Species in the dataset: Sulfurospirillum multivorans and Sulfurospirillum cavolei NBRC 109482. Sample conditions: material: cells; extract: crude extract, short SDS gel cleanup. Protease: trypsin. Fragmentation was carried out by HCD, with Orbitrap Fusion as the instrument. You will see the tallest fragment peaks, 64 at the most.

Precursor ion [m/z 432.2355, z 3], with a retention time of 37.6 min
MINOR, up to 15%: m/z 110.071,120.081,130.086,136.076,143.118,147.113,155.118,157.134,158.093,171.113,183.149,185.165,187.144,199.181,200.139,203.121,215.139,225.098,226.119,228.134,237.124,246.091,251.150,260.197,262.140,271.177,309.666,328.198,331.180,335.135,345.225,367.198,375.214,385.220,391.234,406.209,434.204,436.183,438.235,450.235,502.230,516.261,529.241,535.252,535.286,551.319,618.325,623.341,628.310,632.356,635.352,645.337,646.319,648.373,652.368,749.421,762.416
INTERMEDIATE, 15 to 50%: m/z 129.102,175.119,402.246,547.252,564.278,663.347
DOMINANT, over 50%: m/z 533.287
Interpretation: KTYGNVVMGGLR
Estimated probability: 99%
Modifications: none
Molecular formula: C56H95N17O16S
Error: -1.3 ppm
Cleavages seen: 7 of 11
Observed mass: 1293.685 Da
Order taken from the database: K1-G4, G10-L11
Interpreted peaks:
y1 175.119
y3 345.225
y4 402.246
y5 533.287
y6 632.356
b4 450.235
b5 564.278
b6 663.347
b7 762.416
y1-17 158.093
y2-17 271.177
y3-17 328.198
y4-17 385.220
y5-17 516.261
b5-17 547.252
b6-18 645.337
b6-17 646.319
a6 635.352
int(GL-28) 143.118
int(GL) 171.113
int(GGL) 228.134
int(MGG) 246.091
int(YGN) 335.135
int(YGNV) 434.204
int(TYGN) 436.183
Y immonium 136.076